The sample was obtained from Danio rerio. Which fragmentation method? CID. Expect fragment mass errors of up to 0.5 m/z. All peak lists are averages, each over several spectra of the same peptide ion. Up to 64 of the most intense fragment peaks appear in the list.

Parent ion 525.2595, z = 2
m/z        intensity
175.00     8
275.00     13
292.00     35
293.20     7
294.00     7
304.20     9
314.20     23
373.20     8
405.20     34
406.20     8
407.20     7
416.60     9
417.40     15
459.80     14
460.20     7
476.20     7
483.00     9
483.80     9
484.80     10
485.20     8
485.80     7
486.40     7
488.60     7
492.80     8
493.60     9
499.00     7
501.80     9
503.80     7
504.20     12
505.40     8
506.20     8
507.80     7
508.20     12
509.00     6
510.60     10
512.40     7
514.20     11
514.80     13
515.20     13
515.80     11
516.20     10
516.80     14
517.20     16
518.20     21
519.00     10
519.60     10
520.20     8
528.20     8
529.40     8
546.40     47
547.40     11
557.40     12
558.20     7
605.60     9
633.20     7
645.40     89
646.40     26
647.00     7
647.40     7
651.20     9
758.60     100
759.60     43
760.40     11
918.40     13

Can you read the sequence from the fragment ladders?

The precursor appears at m/z 525.2595 with charge 2+; its neutral mass is 1048.504 Da.

In the y series, reading runs from the C-terminus and begins at water plus a proton (19.018):
y1 175.00: +155.98 = R
y2 304.20: +129.20 = E
y3 417.40: +113.20 = L/I
y4 546.40: +129.00 = E
y5 645.40: +99.00 = V
y6 758.60: +113.20 = L/I
y(n) 918.40: +159.80 = perhaps C + G (order unknown)
From the final y ion to the whole peptide (MH+): 131.11 = M

Stepping through the b ions from the N-terminus, beginning from a proton (1.007):
b2 292.00: +290.99 = perhaps K/Q + Y (order unknown)
b3 405.20: +113.20 = L/I
b4 504.20: +99.00 = V
b5 633.20: +129.00 = E
Last b -> MH+ - H2O (whole peptide): 398.30 = a stretch of undetermined residues

Reading, N- to C-terminus: M[159.80]LVELER (unresolved stretches are given as masses). L stands for leucine or isoleucine, which have the same mass.

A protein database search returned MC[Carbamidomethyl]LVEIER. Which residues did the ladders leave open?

- C[Carbamidomethyl]: calculated 160.031, observed 159.80
Peptide mass: 1048.505 Da (calculated).

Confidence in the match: 99%
Fragment annotation: 175.00 (y1); 292.00 (b2); 304.20 (y2); 405.20 (b3); 406.20 (b3 M+1); 417.40 (y3); 459.80 (y7^2); 476.20 (a4); 504.20 (b4); 528.20 (y4-H2O); 546.40 (y4); 547.40 (y4 M+1); 633.20 (b5); 645.40 (y5); 646.40 (y5 M+1); 758.60 (y6); 759.60 (y6 M+1); 918.40 (y7)